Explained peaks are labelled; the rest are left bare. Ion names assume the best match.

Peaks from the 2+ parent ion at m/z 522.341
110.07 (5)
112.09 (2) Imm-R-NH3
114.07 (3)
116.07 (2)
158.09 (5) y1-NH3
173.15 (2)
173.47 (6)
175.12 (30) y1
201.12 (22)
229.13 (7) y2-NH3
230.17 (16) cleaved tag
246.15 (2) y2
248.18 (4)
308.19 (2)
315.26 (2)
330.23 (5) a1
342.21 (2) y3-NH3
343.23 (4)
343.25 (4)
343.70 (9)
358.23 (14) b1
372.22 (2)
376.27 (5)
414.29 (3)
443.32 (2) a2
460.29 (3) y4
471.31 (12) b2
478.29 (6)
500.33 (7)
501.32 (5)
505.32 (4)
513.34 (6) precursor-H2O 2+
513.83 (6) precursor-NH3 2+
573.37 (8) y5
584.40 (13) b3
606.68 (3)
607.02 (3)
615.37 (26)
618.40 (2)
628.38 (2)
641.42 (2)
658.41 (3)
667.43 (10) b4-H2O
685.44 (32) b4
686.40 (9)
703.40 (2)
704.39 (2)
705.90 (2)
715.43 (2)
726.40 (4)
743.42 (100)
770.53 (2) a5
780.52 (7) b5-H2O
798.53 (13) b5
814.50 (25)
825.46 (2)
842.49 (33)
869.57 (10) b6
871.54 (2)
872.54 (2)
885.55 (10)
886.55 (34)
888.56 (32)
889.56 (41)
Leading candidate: (+229.16)-QILTIAR
Certainty: very high, 99%
Mods: a TMT 6/10/11-plex tag on the N-terminus
Molecular formula: C44[13C]4H87N12[15N]O12
Calculated mass: 1042.6702 Da
Matched intensity: 32%
Bond coverage: 6 of 6
Protein's organism: Chaetomium thermophilum
Observed mass: 1042.667 Da
Order not shown by the fragments: none

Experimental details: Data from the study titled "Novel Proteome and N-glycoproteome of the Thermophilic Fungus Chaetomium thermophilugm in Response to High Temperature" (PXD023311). The sample comes from Thermochaetoides thermophila. The sample: strain: CGMCC 3.17990; material: mycelium; medium: CCM medium; time: 3 days growth; temperature: 30, 50 and 55 °C mixed in one TMT set; fraction: 14. Digestion enzyme: trypsin. MS instrument: Q Exactive Plus | fragmentation: HCD.